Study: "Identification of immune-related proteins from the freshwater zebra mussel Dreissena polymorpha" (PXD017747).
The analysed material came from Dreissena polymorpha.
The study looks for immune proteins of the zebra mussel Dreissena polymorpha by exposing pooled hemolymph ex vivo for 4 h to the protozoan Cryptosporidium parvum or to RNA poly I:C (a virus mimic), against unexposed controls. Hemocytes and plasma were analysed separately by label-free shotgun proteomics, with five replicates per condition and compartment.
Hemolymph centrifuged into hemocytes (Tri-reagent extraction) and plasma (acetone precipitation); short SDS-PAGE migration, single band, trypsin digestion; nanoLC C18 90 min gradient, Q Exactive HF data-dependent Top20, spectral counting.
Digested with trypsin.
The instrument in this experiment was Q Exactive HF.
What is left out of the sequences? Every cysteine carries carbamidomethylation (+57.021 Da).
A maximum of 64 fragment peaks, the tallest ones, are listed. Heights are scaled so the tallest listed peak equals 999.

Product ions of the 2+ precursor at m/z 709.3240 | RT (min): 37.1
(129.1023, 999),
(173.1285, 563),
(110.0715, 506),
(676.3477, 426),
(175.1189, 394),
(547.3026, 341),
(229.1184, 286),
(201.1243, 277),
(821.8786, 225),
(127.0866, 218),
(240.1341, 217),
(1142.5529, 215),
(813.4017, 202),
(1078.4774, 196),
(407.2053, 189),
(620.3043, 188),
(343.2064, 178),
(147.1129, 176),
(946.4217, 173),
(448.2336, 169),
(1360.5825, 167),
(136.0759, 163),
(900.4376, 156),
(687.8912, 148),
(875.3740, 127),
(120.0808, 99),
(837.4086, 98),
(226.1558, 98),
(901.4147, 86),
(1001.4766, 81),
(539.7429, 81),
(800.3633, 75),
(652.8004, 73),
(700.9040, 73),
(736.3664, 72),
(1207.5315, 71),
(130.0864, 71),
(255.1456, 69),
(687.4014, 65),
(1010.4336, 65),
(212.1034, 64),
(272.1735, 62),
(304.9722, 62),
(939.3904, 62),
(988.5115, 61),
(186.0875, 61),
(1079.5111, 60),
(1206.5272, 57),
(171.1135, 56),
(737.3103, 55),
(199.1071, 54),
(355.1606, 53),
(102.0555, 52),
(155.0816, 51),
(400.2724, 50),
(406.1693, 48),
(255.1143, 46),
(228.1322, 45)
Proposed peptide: GGPPVAMAM[+15.9949]CSAPR
How sure: high, 85%
Competing matches: GGPPVAM[+15.9949]AMCSAPR - very low, 5%
Same sequence; the site is what is uncertain.
PTMs: oxidation on M9; Error: +1.6 ppm; Explained intensity: 16%; Order taken from the database: G1-P3, P4-V5, M7-A8, M9-S11
Assignments (top candidate):
(129.1023, 999) "?",
(173.1285, 563) "?",
(110.0715, 506) "?",
(676.3477, 426) "?",
(175.1189, 394) "y1",
(547.3026, 341) "?",
(229.1184, 286) "?",
(201.1243, 277) "?",
(821.8786, 225) "?",
(127.0866, 218) "?",
(240.1341, 217) "?",
(1142.5529, 215) "y11-CH4SO",
(813.4017, 202) "?",
(1078.4774, 196) "?",
(407.2053, 189) "?",
(620.3043, 188) "?",
(343.2064, 178) "y3",
(147.1129, 176) "?",
(946.4217, 173) "y9-CH4SO",
(448.2336, 169) "?",
(1360.5825, 167) "?",
(136.0759, 163) "?",
(900.4376, 156) "?",
(687.8912, 148) "?",
(875.3740, 127) "?",
(120.0808, 99) "?",
(837.4086, 98) "?",
(226.1558, 98) "?",
(901.4147, 86) "?",
(1001.4766, 81) "?",
(539.7429, 81) "?",
(800.3633, 75) "?",
(652.8004, 73) "?",
(700.9040, 73) "?",
(736.3664, 72) "?",
(1207.5315, 71) "y11 isotope",
(130.0864, 71) "?",
(255.1456, 69) "y2-NH3",
(687.4014, 65) "?",
(1010.4336, 65) "y9",
(212.1034, 64) "b3",
(272.1735, 62) "y2",
(304.9722, 62) "?",
(939.3904, 62) "y8",
(988.5115, 61) "?",
(186.0875, 61) "?",
(1079.5111, 60) "?",
(1206.5272, 57) "y11",
(171.1135, 56) "?",
(737.3103, 55) "y6",
(199.1071, 54) "?",
(355.1606, 53) "?",
(102.0555, 52) "?",
(155.0816, 51) "?",
(400.2724, 50) "?",
(406.1693, 48) "?",
(255.1143, 46) "?",
(228.1322, 45) "?"